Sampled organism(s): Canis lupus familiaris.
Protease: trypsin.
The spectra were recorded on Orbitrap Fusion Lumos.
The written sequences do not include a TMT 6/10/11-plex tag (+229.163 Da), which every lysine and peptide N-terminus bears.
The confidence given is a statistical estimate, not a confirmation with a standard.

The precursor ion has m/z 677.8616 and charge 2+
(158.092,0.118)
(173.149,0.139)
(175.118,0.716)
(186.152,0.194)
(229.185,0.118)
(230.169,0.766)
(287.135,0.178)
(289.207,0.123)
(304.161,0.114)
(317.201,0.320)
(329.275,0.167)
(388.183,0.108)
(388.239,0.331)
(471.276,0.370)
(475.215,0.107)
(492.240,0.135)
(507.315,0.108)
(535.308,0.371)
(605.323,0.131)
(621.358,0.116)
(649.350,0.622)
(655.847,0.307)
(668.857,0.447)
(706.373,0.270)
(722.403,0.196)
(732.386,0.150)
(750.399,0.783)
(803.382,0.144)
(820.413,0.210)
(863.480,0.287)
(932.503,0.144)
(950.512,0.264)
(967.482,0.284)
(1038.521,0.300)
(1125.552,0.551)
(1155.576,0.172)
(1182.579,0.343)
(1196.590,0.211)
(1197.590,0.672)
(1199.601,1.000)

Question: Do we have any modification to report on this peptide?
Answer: None.

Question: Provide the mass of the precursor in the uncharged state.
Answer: The m/z less the proton mass (1.00728), all multiplied by 2, is 1353.709 Da.

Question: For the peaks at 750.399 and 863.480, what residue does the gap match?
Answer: Taking the difference yields 113.081, in agreement with leucine or isoleucine (L/I), residue mass 113.084.

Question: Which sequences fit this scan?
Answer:
1) SAFNTISTER (confidence 0.99)

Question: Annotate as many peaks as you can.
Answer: y1 175.118, y2 304.161, y4 492.240, y5 605.323, y6 706.373, y7 820.413, y8 967.482, y9 1038.521, b1 317.201, b2 388.239, b3 535.308, b4 649.350, b5 750.399, b6 863.480, b7 950.512, y1-NH3 158.092, y2-NH3 287.135, y3-NH3 388.183, y4-NH3 475.215, y7-NH3 803.382, b5-H2O 732.386, b7-H2O 932.503, a1 289.207, a3 507.315, a4 621.358, a5 722.403, precursor-H2O 2+ 668.857, whole tag 230.169

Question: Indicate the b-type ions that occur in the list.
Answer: b1, b2, b3, b4, b5, b6 and b7.